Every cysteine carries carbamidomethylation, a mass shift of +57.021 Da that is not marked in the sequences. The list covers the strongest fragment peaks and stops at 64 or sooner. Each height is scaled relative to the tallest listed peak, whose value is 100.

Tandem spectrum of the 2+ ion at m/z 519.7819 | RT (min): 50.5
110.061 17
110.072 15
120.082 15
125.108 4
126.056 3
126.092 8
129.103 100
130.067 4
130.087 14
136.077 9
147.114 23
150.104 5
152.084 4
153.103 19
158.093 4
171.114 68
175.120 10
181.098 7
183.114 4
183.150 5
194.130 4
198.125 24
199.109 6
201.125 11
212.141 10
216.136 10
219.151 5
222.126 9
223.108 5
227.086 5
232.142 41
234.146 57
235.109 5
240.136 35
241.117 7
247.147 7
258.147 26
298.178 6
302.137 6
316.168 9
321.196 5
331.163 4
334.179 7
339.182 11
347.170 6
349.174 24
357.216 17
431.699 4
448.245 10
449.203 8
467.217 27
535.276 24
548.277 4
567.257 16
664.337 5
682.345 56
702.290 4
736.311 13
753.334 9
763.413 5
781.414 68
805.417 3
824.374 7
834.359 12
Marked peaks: 147.114 = y_1, 234.146 = y_2, 349.174 = y_3, 448.245 = y_4, 535.276 = y_5, 682.345 = y_6, 781.414 = y_7, 258.147 = b_2, 357.216 = b_3, 805.417 = b_7, 129.103 = y_1-H2O, 130.087 = y_1-NH3, 216.136 = y_2-H2O, 331.163 = y_3-H2O, 664.337 = y_6-H2O, 240.136 = b_2-H2O, 241.117 = b_2-NH3, 219.151 = int VF-CO, 235.109 = int FS, 247.147 = int VF, 302.137 = int SVD, 316.168 = int VFS-H2O, 334.179 = int VFS, 449.203 = int FSVD, 120.082 = imm(F)
Top candidate: [Acetyl]-SKVFSVDSK
ID confidence: likely, 80%
Runners-up: SK[Acetyl]VFSVDSK (unlikely, 10%)
Observed mass: 1037.549 Da

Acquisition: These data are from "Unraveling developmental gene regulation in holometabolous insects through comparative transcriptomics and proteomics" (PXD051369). The sample material stems from Bombyx mori. Cryo-milled whole animals lysed in LDS/DTT, short NuPAGE gel run, in-gel trypsin digestion, C18 StageTips; 50 cm C18 nanoLC, Orbitrap Exploris 480, positive mode, top-20 DDA; MaxQuant LFQ. Experimental condition: material: whole animal; time: egg, freshly laid (white); stage: egg. Cleavage enzyme: trypsin. The fragmentation method was HCD, and the measurements were made on Orbitrap Exploris 480.